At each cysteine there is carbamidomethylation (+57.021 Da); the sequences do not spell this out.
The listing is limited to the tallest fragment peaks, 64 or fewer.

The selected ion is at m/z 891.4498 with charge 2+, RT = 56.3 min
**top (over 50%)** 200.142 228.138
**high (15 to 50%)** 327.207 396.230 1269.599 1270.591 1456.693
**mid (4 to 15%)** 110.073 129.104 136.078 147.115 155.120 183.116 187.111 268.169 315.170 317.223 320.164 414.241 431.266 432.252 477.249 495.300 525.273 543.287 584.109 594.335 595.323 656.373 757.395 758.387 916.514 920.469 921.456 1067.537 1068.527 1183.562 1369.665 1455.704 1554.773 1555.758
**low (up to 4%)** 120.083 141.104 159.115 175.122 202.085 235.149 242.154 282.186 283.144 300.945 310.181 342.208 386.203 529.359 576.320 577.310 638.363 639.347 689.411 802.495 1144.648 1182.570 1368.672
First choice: NIVSVSDFYYYNGIK
Probability: 0.90
Formula: C84H120N18O25
Matched intensity: 60%
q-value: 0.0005
Protein's organism: Brochothrix thermosphacta
Peaks accounted for: 120.08 -> immonium F; 129.10 -> y1-H2O; 136.08 -> immonium Y; 147.12 -> y1; 159.12 -> internal-VS-CO; 187.11 -> internal-VS; 200.14 -> a2; 228.14 -> b2; 310.18 -> b3-NH3; 317.22 -> y3; 327.21 -> b3; 396.23 -> b4-H2O; 414.24 -> b4; 431.27 -> y4; 495.30 -> b5-H2O; 577.31 -> y5-NH3; 594.34 -> y5; 757.40 -> y6; 920.47 -> y7; 1067.54 -> y8; 1182.57 -> y9; 1269.60 -> y10; 1368.67 -> y11; 1455.70 -> y12; 1554.77 -> y13

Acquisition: The sample: material: bacterial cells; medium: meat simulation medium; time: exponential growth phase. The sample was digested using trypsin. Recorded with HCD fragmentation (instrument: Q Exactive HF-X).